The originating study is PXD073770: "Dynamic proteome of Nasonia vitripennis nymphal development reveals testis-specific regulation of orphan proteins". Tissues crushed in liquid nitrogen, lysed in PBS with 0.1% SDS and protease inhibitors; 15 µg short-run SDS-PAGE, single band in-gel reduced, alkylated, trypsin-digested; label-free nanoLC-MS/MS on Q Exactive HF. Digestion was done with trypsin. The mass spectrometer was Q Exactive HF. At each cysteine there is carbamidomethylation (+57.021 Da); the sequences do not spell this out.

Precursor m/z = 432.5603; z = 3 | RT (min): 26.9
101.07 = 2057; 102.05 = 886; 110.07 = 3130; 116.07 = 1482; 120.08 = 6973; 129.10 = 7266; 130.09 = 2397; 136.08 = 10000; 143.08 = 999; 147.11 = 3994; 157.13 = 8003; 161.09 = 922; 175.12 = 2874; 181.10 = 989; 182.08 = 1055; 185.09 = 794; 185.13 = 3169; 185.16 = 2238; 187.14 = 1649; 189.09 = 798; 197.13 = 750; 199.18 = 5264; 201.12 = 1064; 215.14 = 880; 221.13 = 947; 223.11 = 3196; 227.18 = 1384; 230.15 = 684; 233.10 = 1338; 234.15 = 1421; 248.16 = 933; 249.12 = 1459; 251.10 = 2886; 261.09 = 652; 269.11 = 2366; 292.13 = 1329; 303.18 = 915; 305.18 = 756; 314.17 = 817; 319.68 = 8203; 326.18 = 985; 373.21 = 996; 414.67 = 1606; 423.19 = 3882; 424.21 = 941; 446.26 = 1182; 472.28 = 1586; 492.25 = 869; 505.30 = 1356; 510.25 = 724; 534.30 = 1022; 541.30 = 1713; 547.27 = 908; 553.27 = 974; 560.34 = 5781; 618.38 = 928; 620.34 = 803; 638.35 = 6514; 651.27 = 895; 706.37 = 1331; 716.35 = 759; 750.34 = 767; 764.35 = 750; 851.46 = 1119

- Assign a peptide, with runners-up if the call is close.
  * ALEMYQPSTKK (0.98)

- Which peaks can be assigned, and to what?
  y1 = 147.11 | y5 = 560.34 | y7 = 851.46 | b2 = 185.13 | b3 = 314.17 | y1-H2O = 129.10 | y1-NH3 = 130.09 | y4-NH3 = 446.26 | y9-H2O^2 = 547.27 | a2 = 157.13 | imm(Q) = 101.07 | imm(E) = 102.05 | imm(Y) = 136.08

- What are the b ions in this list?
  b2 and b3.

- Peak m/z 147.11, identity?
  m/z 147.11 = y1; the last residue (K), charge 1+.